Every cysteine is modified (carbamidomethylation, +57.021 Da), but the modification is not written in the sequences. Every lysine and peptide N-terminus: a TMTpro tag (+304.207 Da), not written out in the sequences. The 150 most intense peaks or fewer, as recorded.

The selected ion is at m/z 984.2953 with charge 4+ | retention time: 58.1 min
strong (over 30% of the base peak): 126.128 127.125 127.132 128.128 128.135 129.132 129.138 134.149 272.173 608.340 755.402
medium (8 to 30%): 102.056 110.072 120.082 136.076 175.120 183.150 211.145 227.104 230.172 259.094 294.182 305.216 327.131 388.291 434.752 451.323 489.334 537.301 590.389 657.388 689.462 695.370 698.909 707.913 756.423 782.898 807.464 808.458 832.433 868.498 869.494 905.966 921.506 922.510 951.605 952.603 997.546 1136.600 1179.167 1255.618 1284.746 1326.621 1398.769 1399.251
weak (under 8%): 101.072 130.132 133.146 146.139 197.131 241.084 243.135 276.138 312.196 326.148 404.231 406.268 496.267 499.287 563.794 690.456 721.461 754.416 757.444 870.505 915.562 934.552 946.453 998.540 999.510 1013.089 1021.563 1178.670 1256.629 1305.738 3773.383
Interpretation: TMAFLEEELPITACGVYTYGKPVPGLVTLR - 90%
Calculated monoisotopic mass: 3933.1281 Da
Precursor error: +6.1 ppm
Share of listed intensity explained: 63%
Backbone bonds with an ion: 11 of 29
Source protein: Pregnancy zone protein (Pzp, Q61838)
Organism: Mus musculus
Observed mass: 3933.152 Da
Marked peaks: imm. E at 102.056, imm. F at 120.082, tag reporter at 126.128, tag reporter at 127.125, tag reporter at 127.132, tag reporter at 128.128, tag reporter at 128.135, tag reporter at 129.132, tag reporter at 129.138, tag reporter at 130.132, tag reporter at 133.146, tag reporter at 134.149, imm. Y at 136.076, y1 at 175.120, PVP internal at 294.182, tag ion at 305.216, PIT internal at 312.196, b1 at 406.268, b2 at 537.301, b3 at 608.340, b4 at 755.402, b5 at 868.498, b5 iso1 at 869.494, y14++ at 934.552, y9 at 951.605, y9 iso1 at 952.603, b6 at 997.546, y19++ at 1178.670, y19++ iso1 at 1179.167, b8 at 1255.618, b8 iso1 at 1256.629

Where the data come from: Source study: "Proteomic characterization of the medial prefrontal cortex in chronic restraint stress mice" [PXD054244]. The sample derives from Mus musculus. Conditions of this sample: material: medial prefrontal cortex. Peptides were produced with trypsin as the protease. Data were collected on Orbitrap Fusion Lumos.